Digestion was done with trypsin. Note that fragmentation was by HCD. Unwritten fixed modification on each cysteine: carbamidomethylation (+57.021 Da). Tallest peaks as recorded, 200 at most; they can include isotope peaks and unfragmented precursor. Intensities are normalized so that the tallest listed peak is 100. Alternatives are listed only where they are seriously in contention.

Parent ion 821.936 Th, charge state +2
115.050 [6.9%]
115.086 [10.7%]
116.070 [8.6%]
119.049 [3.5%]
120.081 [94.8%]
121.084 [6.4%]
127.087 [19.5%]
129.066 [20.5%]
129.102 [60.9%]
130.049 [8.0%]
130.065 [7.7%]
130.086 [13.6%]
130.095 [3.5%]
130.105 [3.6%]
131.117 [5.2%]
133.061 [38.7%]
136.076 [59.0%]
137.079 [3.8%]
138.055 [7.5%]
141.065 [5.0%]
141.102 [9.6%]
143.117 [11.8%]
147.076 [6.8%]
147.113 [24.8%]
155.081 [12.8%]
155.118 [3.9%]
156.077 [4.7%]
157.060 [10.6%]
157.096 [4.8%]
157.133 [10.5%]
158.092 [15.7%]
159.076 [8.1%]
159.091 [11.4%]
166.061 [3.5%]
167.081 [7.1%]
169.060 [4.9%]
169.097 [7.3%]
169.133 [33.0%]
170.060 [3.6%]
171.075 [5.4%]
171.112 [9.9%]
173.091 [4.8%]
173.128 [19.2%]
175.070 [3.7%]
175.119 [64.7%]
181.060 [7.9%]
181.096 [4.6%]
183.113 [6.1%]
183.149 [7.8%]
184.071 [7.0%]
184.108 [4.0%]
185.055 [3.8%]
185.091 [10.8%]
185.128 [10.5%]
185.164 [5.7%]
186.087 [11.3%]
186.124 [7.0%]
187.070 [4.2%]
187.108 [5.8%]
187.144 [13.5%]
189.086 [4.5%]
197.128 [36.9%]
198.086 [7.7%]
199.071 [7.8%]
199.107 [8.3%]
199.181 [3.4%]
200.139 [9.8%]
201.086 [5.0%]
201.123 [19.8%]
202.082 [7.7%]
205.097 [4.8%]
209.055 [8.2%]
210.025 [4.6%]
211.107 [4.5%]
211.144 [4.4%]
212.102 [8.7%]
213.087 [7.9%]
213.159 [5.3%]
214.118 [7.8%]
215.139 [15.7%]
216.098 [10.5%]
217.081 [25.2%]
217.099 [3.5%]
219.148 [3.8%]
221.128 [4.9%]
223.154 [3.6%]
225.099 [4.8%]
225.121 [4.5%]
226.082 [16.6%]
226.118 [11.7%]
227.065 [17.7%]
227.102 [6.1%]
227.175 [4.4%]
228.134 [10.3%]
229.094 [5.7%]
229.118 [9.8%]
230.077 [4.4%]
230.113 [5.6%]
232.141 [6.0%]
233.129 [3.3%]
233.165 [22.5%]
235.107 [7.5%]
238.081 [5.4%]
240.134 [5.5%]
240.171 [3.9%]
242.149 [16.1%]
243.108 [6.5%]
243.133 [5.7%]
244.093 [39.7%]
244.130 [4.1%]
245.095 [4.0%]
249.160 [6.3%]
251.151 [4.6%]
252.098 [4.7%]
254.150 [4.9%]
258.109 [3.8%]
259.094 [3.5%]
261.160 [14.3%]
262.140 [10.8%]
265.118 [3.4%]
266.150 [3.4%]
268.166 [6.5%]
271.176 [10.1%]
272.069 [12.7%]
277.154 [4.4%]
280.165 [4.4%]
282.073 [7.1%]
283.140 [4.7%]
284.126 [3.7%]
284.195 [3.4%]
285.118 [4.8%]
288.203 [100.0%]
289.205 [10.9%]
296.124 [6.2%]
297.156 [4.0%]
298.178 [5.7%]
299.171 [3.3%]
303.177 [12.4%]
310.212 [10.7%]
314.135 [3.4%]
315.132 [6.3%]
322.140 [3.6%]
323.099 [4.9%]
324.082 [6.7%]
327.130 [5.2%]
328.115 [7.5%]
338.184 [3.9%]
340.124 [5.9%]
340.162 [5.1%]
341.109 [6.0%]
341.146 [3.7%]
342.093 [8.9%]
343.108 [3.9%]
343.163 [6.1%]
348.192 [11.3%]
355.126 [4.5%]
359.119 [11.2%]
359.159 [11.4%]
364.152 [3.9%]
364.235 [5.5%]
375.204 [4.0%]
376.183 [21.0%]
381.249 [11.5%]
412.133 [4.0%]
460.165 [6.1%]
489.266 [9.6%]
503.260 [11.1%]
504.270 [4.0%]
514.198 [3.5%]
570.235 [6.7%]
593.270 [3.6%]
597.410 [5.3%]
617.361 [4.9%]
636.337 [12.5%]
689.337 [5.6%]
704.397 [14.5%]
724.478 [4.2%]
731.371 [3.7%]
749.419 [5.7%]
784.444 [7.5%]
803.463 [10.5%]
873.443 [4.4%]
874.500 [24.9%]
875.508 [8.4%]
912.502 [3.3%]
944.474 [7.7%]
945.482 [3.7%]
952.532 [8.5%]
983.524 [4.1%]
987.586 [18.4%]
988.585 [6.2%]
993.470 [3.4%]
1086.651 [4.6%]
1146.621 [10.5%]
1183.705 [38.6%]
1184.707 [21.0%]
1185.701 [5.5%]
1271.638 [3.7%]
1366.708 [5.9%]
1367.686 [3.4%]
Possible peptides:
  DQDTPVIAVSLTDIR - 99%
PTMs: none | Elemental formula: C70H119N19O26 | Theoretical neutral mass: 1641.8574 Da | Share of listed intensity explained: 26% | Cleavages seen: 11 of 14 | Neutral mass: 1641.857 Da | Residues whose order the peaks leave open: D1-Q2, L11-D13
Assigned peaks: 288.20 is y2 | 175.12 is y1 | 244.09 is b2 | 1183.71 is y11 | 874.50 is y8 | 1184.71 is y11 M+1 | 987.59 is y9 | 227.07 is b2-17 | 226.08 is b2-18 | 158.09 is y1-17 | 704.40 is y6 | 381.25 is internal-PVIA | 359.12 is b3 | 289.21 is y2 M+1 | 310.21 is internal-PVI | 803.46 is y7 | 216.10 is a2 | 271.18 is y2-17 | 342.09 is b3-17 | 875.51 is y8 M+1 | 296.12 is internal-DTP-18 | 988.59 is y9 M+1 | 460.17 is b4 | 341.11 is b3-18 | 298.18 is internal-TPV | 1185.70 is y11 M+2 | 617.36 is y5 | 1086.65 is y10 | 280.17 is internal-TPV-18 | 245.10 is b2 M+1 | 217.10 is a2 M+1 | 314.14 is internal-DTP | 284.20 is internal-VIA